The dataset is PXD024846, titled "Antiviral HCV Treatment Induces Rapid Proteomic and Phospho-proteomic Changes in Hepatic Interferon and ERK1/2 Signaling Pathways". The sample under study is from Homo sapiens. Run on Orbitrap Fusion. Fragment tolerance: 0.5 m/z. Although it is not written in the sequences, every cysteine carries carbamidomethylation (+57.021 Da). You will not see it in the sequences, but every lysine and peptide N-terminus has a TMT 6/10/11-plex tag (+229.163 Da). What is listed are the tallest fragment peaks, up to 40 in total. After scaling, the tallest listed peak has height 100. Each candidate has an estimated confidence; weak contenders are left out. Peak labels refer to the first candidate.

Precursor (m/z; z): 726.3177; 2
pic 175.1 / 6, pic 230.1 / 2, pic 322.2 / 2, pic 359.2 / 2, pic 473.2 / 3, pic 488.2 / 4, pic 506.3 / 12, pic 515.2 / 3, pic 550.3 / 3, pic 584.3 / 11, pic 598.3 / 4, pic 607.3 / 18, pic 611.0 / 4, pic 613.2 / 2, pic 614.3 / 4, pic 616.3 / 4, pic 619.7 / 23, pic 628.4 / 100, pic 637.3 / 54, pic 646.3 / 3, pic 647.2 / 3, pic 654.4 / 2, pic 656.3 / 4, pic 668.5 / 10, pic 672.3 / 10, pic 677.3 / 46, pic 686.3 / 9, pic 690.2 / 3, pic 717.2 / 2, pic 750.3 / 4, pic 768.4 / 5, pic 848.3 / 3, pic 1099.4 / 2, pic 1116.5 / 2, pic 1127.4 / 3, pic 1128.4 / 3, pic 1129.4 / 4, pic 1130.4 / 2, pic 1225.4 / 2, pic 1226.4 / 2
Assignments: y1 at 175.1; y2 at 322.2; b1 at 359.2; b6-H3PO4^2 at 473.2; y4-H2O at 488.2; y4 at 506.3; b2 at 515.2; b3-H3PO4 at 584.3; a3 at 654.4; y5-NH3 at 656.3; y6-H3PO4 at 672.3; precursor-H3PO4^2 at 677.3; b5-H3PO4 at 848.3
Best candidate: ERS[Phospho]PS[Phospho]PSFR [95%]
Elemental formula: C53[13C]4H93N16[15N]O23P2 | Calculated mass: 1450.6210 Da | Precursor mass error: -0.1 ppm | Intensity explained: 28% | Bond coverage: 5 of 8 | From protein: Choline-phosphate cytidylyltransferase A (PCYT1A, P49585) | Protein's organism: Homo sapiens | Measured neutral mass: 1450.621 Da | Residues the ladder does not order: S3-S5, P6-S7